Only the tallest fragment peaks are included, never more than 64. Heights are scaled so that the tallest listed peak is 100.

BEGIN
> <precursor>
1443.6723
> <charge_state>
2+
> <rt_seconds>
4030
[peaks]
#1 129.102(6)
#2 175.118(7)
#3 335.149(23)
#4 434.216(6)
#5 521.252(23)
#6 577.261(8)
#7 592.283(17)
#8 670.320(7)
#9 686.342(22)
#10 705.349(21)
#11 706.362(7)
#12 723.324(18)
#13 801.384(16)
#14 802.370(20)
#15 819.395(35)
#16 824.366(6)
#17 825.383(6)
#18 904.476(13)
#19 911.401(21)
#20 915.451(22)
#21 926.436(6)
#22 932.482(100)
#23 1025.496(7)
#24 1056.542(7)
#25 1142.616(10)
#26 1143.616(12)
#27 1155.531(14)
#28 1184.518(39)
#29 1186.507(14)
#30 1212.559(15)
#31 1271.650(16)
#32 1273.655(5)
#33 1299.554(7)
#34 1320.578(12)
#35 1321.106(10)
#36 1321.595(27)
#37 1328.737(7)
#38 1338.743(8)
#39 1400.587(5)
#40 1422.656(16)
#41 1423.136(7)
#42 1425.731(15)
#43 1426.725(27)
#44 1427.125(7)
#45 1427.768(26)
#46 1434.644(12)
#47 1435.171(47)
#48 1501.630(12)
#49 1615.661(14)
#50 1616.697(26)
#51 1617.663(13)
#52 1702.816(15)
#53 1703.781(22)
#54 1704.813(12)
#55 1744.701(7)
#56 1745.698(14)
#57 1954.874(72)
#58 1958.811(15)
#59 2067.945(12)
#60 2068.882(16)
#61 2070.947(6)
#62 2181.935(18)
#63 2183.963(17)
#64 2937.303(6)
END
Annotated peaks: 932.482: b8, 1954.874: y17, 1435.171: precursor-NH3++, 1184.518: y10, 819.395: b7, 335.149: y2, 521.252: y4, 915.451: b8-NH3, 705.349: b6, 911.401: y8, 802.370: b7-NH3, 723.324: y6, 592.283: y5, 801.384: b7-H2O, 1271.650: b11, 1702.816: b15, 1212.559: y21++, 1155.531: y20++, 1615.661: y14, 1434.644: precursor-H2O++, 1501.630: y13, 1143.616: b10 isotope, 1320.578: y23++, 2067.945: y18, 1142.616: b10, 577.261: b5, 1299.554: y11, 175.118: y1, 1744.701: y15, 434.216: y3, 824.366: y7, 1400.587: y12
Best candidate: FVSENKNLPIENTTDC[Carbamidomethyl]LSTMASVC[Carbamidomethyl]R
ID confidence: 99%
Modifications: carbamidomethylation on C16 and carbamidomethylation on C24; Theoretical neutral mass: 2885.3358 Da; Intensity explained: 61%; Bond coverage: 20 of 24; Protein's organism: Homo sapiens; Precursor neutral mass: 2885.330 Da

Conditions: The sample was taken from Homo sapiens. The enzyme used for digestion was trypsin. Which fragmentation method? HCD.